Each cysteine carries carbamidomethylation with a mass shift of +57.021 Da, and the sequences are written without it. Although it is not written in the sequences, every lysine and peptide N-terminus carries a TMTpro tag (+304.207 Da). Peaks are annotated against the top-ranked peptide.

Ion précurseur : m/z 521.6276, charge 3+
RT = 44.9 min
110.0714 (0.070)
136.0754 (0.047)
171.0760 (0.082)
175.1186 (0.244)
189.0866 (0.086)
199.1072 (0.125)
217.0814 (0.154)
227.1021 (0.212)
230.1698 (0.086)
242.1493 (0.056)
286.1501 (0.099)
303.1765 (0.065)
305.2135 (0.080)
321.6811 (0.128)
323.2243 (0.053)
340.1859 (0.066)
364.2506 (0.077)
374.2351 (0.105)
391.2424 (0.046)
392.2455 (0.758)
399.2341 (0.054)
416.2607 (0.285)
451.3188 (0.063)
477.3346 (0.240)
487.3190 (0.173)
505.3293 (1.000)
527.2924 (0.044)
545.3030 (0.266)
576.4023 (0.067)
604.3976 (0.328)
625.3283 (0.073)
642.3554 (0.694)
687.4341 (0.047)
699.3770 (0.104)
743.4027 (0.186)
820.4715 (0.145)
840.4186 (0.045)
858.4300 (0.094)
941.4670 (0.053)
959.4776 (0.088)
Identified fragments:
mz,ion
175.1186,y1
189.0866,TD-CO internal
199.1072,TP internal
217.0814,TD internal
227.1021,PE internal
242.1493,LQ internal
286.1501,y2-NH3
303.1765,y2
305.2135,intact tag
321.6811,y5++
340.1859,PEL internal
364.2506,a1
392.2455,b1
399.2341,y3-NH3
416.2607,y3
477.3346,a2
487.3190,b2-H2O
505.3293,b2
527.2924,y4-H2O
545.3030,y4
576.4023,a3
604.3976,b3
625.3283,y5-NH3
642.3554,y5
687.4341,b4-H2O
743.4027,y6
820.4715,b5
840.4186,y7-H2O
858.4300,y7
941.4670,y8-H2O
959.4776,y8
First choice: SIVTDTPELQR
Match confidence: secure, 99%
Could also be: none in contention
Formula: C61[13C]7H116N16[15N]2O23; Precursor mass error: -1.7 ppm; Bonds covered: 10 of 10; Protein match: Isoform 2 of Nebulette (NEBL, O76041-2); Position in protein: 99-109; Order not shown by the fragments: none

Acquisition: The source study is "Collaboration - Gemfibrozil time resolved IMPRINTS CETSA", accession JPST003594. Derived from Homo sapiens. The sample: strain: PC3; fraction: 5. The peptides come from proteins digested with trypsin. The measurements used Q Exactive as the mass spectrometer and HCD for fragmentation.